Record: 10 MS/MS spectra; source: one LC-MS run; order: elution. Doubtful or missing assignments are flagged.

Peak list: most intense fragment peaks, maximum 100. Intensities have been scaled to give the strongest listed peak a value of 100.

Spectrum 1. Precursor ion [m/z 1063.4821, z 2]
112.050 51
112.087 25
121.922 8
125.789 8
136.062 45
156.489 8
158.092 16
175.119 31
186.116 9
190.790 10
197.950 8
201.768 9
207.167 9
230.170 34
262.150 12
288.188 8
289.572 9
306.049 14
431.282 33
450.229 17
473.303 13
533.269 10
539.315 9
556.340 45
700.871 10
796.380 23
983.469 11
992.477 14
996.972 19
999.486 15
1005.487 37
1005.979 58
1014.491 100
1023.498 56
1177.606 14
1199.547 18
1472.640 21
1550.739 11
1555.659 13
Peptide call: [TMT6plex]-SRT[Phospho]GSESSQTGTSTTSSR
How sure: 0.65
Alternative assignments: [TMT6plex]-SRTGS[Phospho]ESSQTGTSTTSSR (confidence 0.15); [TMT6plex]-S[Phospho]RTGSESSQTGTSTTSSR (confidence 0.10)
From protein: Eukaryotic translation initiation factor 4B (EIF4B, P23588)
Fragment ions, taking the likeliest candidate: 112.09 imm(R-NH3), 158.09 y1-NH3, 175.12 y1, 230.17 intact tag, 262.15 y2, 450.23 y4, 473.30 b2, 533.27 y5-H2O, 556.34 b3-H3PO4, 796.38 y8, 1014.49 p-H3PO4 2+, 1199.55 y12, 1472.64 y15

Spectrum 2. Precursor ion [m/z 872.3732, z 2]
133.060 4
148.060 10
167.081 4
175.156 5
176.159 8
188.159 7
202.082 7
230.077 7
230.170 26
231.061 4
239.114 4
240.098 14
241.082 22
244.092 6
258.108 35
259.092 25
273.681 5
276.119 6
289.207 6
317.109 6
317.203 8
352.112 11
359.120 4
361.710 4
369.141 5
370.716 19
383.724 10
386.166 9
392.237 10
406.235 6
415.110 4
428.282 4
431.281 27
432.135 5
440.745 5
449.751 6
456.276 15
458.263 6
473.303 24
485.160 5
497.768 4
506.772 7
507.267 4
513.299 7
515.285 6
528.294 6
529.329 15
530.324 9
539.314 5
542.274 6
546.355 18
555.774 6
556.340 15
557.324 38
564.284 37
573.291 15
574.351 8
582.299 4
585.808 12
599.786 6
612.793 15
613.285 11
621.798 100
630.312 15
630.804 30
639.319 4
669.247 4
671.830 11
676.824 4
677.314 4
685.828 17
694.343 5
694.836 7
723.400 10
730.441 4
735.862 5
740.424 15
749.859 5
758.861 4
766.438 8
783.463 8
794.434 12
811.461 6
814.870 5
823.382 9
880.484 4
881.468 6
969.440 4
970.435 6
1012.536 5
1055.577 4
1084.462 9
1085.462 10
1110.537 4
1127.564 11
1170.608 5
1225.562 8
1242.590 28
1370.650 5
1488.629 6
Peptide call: [TMT6plex]-SRTPS[Phospho]ASNDDQQE
How sure: 0.98
Mods: a TMT 6/10/11-plex tag on the N-terminus and phosphorylation on S5 | Elemental formula: C62[13C]4H108N20[15N]O32P | From protein: Small glutamine-rich tetratricopeptide repeat-containing protein alpha (SGTA, O43765)
Fragment ions: 148.06 y1, 202.08 int. SN, 230.08 int. ND, 230.17 intact tag, 231.06 int. DD, 244.09 int. DQ, 258.11 y2-H2O, 259.09 y2-NH3, 276.12 y2, 289.21 a1, 317.11 int. SND, 317.20 b1, 359.12 int. DDQ, 386.17 y3-H2O, 406.24 b6-H3PO4 2+, 432.14 int. SNDD, 449.75 b7-H3PO4 2+, 456.28 b2-NH3, 473.30 b2, 506.77 b8-H3PO4 2+, 546.36 a3, 556.34 b3-H2O, 557.32 b3-NH3, 564.28 b9-H3PO4 2+, 574.35 b3, 621.80 b10-H3PO4 2+, 685.83 b11-H3PO4 2+, 740.42 b5-H3PO4, 749.86 b12-H3PO4 2+, 811.46 b6-H3PO4, 823.38 p-H3PO4 2+, 1012.54 b8-H3PO4, 1127.56 b9-H3PO4, 1242.59 b10-H3PO4, 1370.65 b11-H3PO4

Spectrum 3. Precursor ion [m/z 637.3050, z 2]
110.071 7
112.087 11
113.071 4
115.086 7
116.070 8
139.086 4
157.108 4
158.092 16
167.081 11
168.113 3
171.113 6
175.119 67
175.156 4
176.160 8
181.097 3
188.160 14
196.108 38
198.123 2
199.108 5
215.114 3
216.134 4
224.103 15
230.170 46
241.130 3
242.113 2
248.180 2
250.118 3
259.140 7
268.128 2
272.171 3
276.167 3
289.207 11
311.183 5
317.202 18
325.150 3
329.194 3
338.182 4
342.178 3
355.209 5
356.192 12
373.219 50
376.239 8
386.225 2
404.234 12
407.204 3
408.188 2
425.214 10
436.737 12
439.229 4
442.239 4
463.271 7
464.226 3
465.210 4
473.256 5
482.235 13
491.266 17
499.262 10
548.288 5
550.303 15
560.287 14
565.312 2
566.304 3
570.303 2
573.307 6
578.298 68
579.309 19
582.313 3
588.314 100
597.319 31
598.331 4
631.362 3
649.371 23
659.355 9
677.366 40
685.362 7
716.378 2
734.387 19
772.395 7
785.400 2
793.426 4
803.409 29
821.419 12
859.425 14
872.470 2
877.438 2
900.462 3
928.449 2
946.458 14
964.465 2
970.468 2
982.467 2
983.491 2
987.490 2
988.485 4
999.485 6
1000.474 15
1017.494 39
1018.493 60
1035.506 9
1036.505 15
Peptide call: [TMT6plex]-SSSSVGS[Phospho]PTR
How sure: 0.99
Mods: a TMT 6/10/11-plex tag on the N-terminus and phosphorylation on S7 | Elemental formula: C45[13C]4H86N14[15N]O22P | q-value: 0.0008 | From protein: Protein TANC2 (TANC2, Q9HCD6)
Fragment ions: 112.09 imm(R-NH3), 157.11 y1-H2O, 158.09 y1-NH3, 171.11 int. PT-CO, 175.12 y1, 181.10 int. PT-H2O, 199.11 int. PT, 230.17 intact tag, 259.14 y2-NH3, 276.17 y2, 289.21 a1, 317.20 b1, 355.21 y3-H2O, 356.19 y3-NH3, 373.22 y3, 376.24 a2, 386.23 b2-H2O, 404.23 b2, 442.24 y4-H3PO4, 463.27 a3, 473.26 b3-H2O, 491.27 b3, 499.26 y5-H3PO4, 550.30 a4, 560.29 b4-H2O, 578.30 b4, 588.31 p-H3PO4 2+, 598.33 y6-H3PO4, 649.37 a5, 659.36 b5-H2O, 677.37 b5, 685.36 y7-H3PO4, 716.38 b6-H2O, 734.39 b6, 772.40 y8-H3PO4, 803.41 b7-H3PO4, 859.43 y9-H3PO4, 900.46 b8-H3PO4

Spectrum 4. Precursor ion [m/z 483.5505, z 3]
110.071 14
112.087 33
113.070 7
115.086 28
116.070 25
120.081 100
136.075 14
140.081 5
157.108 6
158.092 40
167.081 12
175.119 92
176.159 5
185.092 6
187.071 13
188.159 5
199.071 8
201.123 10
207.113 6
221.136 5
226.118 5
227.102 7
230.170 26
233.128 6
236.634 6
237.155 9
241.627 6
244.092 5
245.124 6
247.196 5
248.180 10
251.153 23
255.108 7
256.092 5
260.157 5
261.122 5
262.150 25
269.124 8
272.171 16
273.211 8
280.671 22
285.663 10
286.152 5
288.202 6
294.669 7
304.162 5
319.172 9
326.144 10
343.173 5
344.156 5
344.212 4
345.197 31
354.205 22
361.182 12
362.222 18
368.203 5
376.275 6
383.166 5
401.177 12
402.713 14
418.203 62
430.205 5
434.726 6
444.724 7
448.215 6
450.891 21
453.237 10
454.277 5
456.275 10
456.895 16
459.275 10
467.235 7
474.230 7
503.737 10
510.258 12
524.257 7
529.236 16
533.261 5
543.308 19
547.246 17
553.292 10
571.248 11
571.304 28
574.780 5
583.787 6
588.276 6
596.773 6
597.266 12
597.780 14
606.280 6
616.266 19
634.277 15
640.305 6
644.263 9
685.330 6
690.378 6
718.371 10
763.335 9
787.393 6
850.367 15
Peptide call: [TMT6plex]-DRSFS[Phospho]EGGER
How sure: 0.95
Mods: a TMT 6/10/11-plex tag on the N-terminus and phosphorylation on S5 | Elemental formula: C53[13C]4H91N17[15N]O24P | From protein: mRNA decay activator protein ZFP36L1 (ZFP36L1, Q07352)
Fragment ions: 112.09 imm(R-NH3), 120.08 imm(F), 157.11 y1-H2O, 158.09 y1-NH3, 175.12 y1, 187.07 int. EG, 230.17 intact tag, 244.09 int. EGG, 251.15 b2 2+, 285.66 b3-H2O 2+, 286.15 y2-H2O, 294.67 b3 2+, 304.16 y2, 343.17 y3-H2O, 344.16 y3-NH3, 345.20 b1, 361.18 y3, 368.20 b4 2+, 401.18 y4-NH3, 402.71 b5-H3PO4 2+, 418.20 y4, 450.89 p-H3PO4 3+, 467.24 b6-H3PO4 2+, 503.74 y9-H3PO4 2+, 524.26 b8-H3PO4 2+, 529.24 y5-H2O, 547.25 y5, 571.30 b3-NH3, 616.27 y6-H3PO4, 718.37 b4-NH3, 763.34 y7-H3PO4, 850.37 y8-H3PO4

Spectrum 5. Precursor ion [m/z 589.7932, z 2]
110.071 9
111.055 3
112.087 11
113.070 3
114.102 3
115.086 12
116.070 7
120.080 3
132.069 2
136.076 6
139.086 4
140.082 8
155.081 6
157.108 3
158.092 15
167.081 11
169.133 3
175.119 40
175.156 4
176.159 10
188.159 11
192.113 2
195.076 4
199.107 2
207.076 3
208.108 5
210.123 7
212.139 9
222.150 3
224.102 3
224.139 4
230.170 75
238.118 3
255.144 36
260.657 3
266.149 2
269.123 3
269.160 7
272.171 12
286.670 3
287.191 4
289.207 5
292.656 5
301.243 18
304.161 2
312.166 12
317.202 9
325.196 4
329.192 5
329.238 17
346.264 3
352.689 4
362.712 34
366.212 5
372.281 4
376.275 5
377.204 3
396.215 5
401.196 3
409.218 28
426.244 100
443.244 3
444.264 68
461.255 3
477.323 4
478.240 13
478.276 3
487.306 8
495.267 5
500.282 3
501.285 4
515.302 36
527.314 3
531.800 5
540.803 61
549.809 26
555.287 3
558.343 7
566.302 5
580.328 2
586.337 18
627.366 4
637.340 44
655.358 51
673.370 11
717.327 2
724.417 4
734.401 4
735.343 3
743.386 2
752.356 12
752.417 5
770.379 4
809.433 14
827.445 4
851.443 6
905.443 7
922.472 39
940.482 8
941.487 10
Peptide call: [TMT6plex]-VDAAS[Phospho]PGPR
How sure: 0.99
Mods: a TMT 6/10/11-plex tag on the N-terminus and phosphorylation on S5 | Elemental formula: C44[13C]4H81N13[15N]O18P | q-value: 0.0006 | From protein: Bridge-like lipid transfer protein family member 1 (BLTP1, Q2LD37)
Fragment ions: 112.09 imm(R-NH3), 155.08 int. PG, 157.11 y1-H2O, 158.09 y1-NH3, 175.12 y1, 230.17 intact tag, 255.14 y2-NH3, 272.17 y2, 301.24 a1, 312.17 y3-NH3, 329.19 y3, 329.24 b1, 409.22 y4-NH3, 426.24 y4, 444.26 b2, 487.31 a3, 495.27 y5-H3PO4, 515.30 b3, 540.80 p-H3PO4 2+, 558.34 a4, 566.30 y6-H3PO4, 586.34 b4, 637.34 y7-H3PO4, 655.36 b5-H3PO4, 752.42 b6-H3PO4, 809.43 b7-H3PO4

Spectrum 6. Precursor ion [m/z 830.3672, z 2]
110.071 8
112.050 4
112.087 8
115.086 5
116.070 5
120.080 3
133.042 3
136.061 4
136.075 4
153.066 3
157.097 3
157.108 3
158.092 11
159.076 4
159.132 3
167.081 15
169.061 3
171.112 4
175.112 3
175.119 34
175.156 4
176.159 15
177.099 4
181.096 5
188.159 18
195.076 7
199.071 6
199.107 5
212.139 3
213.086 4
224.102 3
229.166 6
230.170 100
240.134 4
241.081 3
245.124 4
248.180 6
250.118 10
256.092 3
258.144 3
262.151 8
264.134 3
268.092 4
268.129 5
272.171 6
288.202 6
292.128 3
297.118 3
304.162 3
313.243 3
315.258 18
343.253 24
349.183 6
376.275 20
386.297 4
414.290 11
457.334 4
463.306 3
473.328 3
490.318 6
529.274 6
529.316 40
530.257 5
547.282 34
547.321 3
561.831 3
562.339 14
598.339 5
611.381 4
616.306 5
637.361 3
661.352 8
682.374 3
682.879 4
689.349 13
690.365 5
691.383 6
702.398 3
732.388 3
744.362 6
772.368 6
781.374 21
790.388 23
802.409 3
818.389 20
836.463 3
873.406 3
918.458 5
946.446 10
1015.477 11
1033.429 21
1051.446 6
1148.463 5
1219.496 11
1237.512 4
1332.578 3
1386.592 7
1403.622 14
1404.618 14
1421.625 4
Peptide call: [TMT6plex]-LADC[Carbamidomethyl]EQS[Phospho]PTSSR
How sure: 0.99
Mods: a TMT 6/10/11-plex tag on the N-terminus, carbamidomethylation on C4 and phosphorylation on S7 | Elemental formula: C60[13C]4H108N18[15N]O28PS | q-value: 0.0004 | From protein: Cadherin EGF LAG seven-pass G-type receptor 1 (CELSR1, Q9NYQ6)
Fragment ions: 112.09 imm(R-NH3), 133.04 imm(C(cam)), 157.11 y1-H2O, 158.09 y1-NH3, 175.12 y1, 230.17 intact tag, 245.12 y2-NH3, 262.15 y2, 315.26 a1, 343.25 b1, 349.18 y3, 386.30 a2, 414.29 b2, 529.27 y5-H2O, 529.32 b3, 530.26 y5-NH3, 547.28 y5, 616.31 y6-H3PO4, 661.35 a4, 689.35 b4, 744.36 y7-H3PO4, 781.37 p-H3PO4 2+, 818.39 b5, 873.41 y8-H3PO4, 918.46 a6, 946.45 b6, 1015.48 b7-H3PO4, 1033.43 y9-H3PO4, 1148.46 y10-H3PO4, 1219.50 y11-H3PO4

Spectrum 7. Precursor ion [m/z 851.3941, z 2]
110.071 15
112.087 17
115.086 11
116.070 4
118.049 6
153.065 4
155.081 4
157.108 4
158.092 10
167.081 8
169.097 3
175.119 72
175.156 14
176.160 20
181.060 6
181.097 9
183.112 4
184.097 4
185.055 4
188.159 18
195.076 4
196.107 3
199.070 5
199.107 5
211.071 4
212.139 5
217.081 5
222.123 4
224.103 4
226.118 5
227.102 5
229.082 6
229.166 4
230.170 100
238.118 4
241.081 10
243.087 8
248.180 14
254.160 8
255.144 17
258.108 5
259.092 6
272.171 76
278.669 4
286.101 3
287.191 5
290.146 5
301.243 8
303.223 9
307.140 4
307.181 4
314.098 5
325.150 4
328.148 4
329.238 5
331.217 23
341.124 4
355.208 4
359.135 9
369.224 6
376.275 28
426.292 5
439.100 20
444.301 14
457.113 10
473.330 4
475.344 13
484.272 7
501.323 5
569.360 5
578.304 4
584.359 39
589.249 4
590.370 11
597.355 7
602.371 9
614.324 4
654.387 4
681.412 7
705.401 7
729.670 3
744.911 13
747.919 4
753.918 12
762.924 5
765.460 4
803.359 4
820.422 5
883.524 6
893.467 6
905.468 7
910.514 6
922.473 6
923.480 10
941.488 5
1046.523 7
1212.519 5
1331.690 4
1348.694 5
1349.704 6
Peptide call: [TMT6plex]-TLGT[Phospho]PTQPGST[Phospho]PR
How sure: 0.65
Alternative assignments: [TMT6plex]-TLGT[Phospho]PT[Phospho]QPGSTPR (confidence 0.20)
From protein: Nucleoporin NUP35 (NUP35, Q8NFH5)
Fragment ions, taking the likeliest candidate: 112.09 imm(R-NH3), 157.11 y1-H2O, 158.09 y1-NH3, 175.12 y1, 230.17 intact tag, 254.16 y2-H2O, 255.14 y2-NH3, 272.17 y2, 303.22 a1, 331.22 b1, 355.21 y3-H3PO4, 426.29 b2-H2O, 444.30 b2, 473.33 a3, 501.32 b3, 584.36 b4-H3PO4, 681.41 b5-H3PO4, 910.51 b7-H3PO4, 922.47 y9-H3PO4

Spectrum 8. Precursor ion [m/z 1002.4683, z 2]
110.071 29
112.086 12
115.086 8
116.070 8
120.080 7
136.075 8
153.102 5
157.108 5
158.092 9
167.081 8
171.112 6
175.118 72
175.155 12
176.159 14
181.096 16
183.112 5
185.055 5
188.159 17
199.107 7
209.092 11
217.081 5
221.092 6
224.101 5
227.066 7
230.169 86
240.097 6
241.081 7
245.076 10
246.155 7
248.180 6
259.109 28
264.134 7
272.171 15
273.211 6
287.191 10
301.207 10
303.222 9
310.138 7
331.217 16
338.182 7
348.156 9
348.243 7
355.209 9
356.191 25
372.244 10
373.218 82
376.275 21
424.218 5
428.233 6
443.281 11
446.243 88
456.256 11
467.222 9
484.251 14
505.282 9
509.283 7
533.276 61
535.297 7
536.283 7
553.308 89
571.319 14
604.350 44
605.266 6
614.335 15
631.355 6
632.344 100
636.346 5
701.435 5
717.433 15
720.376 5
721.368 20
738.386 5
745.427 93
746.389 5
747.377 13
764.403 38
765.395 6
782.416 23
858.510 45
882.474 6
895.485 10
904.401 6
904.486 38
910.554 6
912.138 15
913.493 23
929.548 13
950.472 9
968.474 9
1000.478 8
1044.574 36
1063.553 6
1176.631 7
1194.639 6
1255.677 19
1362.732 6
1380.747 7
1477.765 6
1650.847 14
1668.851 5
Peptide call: [TMT6plex]-TDSVIIADQT[Phospho]PT[Phospho]PTR
How sure: 0.99
Mods: a TMT 6/10/11-plex tag on the N-terminus, phosphorylation on T10 and phosphorylation on T12 | Elemental formula: C76[13C]4H137N20[15N]O34P2 | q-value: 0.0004 | From protein: Cyclic AMP-dependent transcription factor ATF-7 (ATF7, P17544)
Fragment ions: 112.09 imm(R-NH3), 157.11 y1-H2O, 158.09 y1-NH3, 171.11 int. PT-CO, 175.12 y1, 181.10 int. PT-H2O, 199.11 int. PT, 230.17 intact tag, 303.22 a1, 331.22 b1, 355.21 y3-H2O, 356.19 y3-NH3, 373.22 y3, 428.23 b2-H2O, 446.24 b2, 456.26 y4-H3PO4, 505.28 a3, 533.28 b3, 553.31 y5-H3PO4, 604.35 a4, 614.34 b4-H2O, 632.34 b4, 717.43 a5, 745.43 b5, 858.51 b6, 929.55 b7, 1044.57 b8, 1255.68 b10-H3PO4

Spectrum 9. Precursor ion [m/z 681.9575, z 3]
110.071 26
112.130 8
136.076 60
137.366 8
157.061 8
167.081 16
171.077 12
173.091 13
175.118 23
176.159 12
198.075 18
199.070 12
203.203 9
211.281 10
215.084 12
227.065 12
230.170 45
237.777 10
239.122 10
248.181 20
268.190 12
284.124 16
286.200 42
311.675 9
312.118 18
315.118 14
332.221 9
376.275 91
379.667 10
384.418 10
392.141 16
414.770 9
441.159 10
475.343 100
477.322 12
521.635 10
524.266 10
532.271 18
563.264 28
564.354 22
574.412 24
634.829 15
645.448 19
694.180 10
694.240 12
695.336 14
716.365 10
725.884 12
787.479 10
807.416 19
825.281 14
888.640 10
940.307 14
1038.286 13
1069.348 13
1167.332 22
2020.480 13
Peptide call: [Acetyl]-S[Phospho]DQDHSMDEMTAVVK[TMT6plex]
How sure: 0.70
Alternative assignments: [Acetyl]-SDQDHS[Phospho]MDEMTAVVK[TMT6plex] (confidence 0.30)
From protein: Transcription factor Sp1 (SP1, P08047)
Fragment ions, taking the likeliest candidate: 110.07 imm(H), 227.07 b2-H3PO4, 230.17 intact tag, 376.28 y1, 475.34 y2, 574.41 y3, 645.45 y4, 694.24 b6-H3PO4, 825.28 b7-H3PO4, 940.31 b8-H3PO4, 1038.29 b8, 1069.35 b9-H3PO4, 1167.33 b9

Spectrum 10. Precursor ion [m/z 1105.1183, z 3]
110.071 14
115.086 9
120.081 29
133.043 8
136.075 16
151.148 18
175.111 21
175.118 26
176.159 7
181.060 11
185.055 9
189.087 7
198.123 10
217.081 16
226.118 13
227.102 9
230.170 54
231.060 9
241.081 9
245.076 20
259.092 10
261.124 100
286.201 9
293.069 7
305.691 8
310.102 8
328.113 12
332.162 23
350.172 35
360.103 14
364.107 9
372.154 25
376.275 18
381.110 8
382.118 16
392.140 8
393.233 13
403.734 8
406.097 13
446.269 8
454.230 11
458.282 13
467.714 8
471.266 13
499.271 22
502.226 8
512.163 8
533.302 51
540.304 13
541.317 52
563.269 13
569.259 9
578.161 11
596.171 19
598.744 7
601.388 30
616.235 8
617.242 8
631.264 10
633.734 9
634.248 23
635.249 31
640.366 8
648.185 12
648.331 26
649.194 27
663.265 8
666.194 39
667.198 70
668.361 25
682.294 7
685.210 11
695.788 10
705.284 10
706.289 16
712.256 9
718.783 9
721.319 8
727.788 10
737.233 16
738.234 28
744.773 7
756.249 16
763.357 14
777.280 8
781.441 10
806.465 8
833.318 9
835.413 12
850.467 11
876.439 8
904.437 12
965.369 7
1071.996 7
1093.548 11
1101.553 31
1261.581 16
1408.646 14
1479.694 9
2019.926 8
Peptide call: [TMT6plex]-AM[Oxidation]DNHS[Phospho]DS[Phospho]EEELAAFC[Carbamidomethyl]PQLDDSTVAR
How sure: 0.99
Mods: a TMT 6/10/11-plex tag on the N-terminus, oxidation on M2, phosphorylation on S6, phosphorylation on S8 and carbamidomethylation on C16 | Elemental formula: C126[13C]4H204N35[15N]O57P2S2 | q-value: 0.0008 | From protein: Reticulophagy regulator 3 (RETREG3, Q86VR2)
Fragment ions: 110.07 imm(H), 120.08 imm(F), 133.04 imm(C(cam)), 175.12 y1, 230.17 intact tag, 446.27 y4, 499.27 b3-CH4SO, 533.30 y5, 563.27 b3, 648.33 y6, 712.26 b10-H3PO4 2+, 763.36 y7, 833.32 b12-H3PO4 2+, 876.44 y8, 1101.55 y10, 1261.58 y11, 1408.65 y12, 1479.69 y13

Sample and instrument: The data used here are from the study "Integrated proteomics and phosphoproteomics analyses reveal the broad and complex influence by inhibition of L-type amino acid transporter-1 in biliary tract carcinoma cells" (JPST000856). The sample was sourced from Homo sapiens. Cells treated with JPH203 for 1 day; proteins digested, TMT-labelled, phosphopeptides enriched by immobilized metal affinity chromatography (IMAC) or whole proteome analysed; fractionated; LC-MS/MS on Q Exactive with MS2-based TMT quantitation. The sample: strain: KKU-100; material: biliary tract cancer cells; extract: IMAC phosphopeptide enrichment. Digested with trypsin. Spectra were acquired on Q Exactive.